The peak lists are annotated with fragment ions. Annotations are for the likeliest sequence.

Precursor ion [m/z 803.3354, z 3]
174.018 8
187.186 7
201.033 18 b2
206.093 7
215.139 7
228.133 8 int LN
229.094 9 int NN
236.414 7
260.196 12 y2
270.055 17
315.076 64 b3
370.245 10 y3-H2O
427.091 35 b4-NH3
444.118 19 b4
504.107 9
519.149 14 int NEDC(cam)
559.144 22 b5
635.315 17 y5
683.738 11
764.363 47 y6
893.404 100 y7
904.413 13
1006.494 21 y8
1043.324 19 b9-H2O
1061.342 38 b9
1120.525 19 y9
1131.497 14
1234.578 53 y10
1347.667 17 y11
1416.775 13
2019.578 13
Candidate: C(pyrocam)GNEDC(cam)ENVLNNLEEC(cam)SQIK
Certainty: 0.75
Runners-up: none in contention
Observed mass: 2406.984 Da

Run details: Taxonomy: Mus musculus. Sample conditions: strain: A20; tumor type: B cell lymphoma; extract: membrane-enriched fraction. Digestion enzyme: trypsin. Fragment spectra were generated by HCD and measured on Q Exactive.